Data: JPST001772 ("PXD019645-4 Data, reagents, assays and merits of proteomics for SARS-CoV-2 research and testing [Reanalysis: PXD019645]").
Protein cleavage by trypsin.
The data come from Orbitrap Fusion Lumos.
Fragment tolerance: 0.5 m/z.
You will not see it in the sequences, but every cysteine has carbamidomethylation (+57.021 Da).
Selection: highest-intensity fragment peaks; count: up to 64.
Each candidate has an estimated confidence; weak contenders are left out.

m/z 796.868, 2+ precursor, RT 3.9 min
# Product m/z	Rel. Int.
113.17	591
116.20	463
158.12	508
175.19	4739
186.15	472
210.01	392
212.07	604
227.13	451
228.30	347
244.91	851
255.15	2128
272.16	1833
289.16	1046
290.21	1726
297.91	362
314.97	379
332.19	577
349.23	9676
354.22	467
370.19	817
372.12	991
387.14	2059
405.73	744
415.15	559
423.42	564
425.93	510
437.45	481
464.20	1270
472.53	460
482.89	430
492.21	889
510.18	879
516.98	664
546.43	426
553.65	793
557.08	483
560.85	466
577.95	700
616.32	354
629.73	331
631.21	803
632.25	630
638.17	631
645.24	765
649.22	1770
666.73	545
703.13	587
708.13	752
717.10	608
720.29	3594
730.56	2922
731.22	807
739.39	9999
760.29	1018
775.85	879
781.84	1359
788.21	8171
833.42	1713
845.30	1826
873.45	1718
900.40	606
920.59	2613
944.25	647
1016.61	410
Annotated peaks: y(1) = 175.19, y(3) = 349.23, y(4) = 464.20, y(6) = 649.22, y(7) = 720.29, y(8) = 833.42, y(9) = 920.59, y(14)++ = 739.39, b(2) = 272.16, b(3) = 387.14, b(7) = 760.29, b(8) = 873.45, y(1)-NH3 = 158.12, y(3)-NH3 = 332.19, y(6)-H2O = 631.21, y(14)-H2O++ = 730.56, b(2)-NH3 = 255.15, b(3)-NH3 = 370.19, a(6) = 645.24, precursor-H2O++ = 788.21
Proposed peptide: DRDGTQSLAANDSSR (confident)
Modifications: none; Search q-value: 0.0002; Precursor neutral mass: 1591.721 Da; Order not fixed by the main ion series: G4-Q6, A10-N11